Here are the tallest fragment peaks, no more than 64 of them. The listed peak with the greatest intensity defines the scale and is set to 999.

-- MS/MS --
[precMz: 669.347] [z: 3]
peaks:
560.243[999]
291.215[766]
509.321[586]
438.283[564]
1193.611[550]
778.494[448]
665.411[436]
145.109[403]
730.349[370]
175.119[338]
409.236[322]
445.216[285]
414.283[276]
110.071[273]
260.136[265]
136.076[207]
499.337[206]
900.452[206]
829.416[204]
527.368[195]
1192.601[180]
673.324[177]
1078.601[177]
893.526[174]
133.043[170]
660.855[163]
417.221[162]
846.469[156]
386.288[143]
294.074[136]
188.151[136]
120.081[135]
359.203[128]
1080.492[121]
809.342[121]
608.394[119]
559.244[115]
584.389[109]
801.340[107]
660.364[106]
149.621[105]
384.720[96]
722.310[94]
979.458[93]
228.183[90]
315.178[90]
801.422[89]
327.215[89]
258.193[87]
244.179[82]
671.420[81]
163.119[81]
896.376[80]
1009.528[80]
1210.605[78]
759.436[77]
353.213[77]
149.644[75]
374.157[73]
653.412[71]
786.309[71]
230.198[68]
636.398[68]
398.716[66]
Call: (+144.10)-IIQHC(+57.02)SNYSTQELLR
Confidence: secure
PTMs: an iTRAQ 4-plex tag on the N-terminus and carbamidomethylation on C5
Elemental formula: C83[13C]3H140N25[15N]O27S
Bonds covered: 8 of 14
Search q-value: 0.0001
Protein match: Dynamin-1-like protein (Dnm1l, Q8K1M6)
Observed mass: 2005.019 Da
Residues whose order the peaks leave open: I2-Q3, S6-N7, T10-L14
Assigned peaks:
110.071 imm. H
133.043 imm. C(cam)
136.076 imm. Y
145.109 cleaved tag
175.119 y1
230.198 a1
258.193 b1
398.716 b5++
499.337 b3
636.398 b4
759.436 y6
846.469 y7
1009.528 y8
1192.601 y10-H2O
1210.605 y10

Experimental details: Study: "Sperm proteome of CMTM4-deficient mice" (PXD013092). The sample was obtained from Mus musculus. Digestion was done with trypsin. Data acquired on Q Exactive.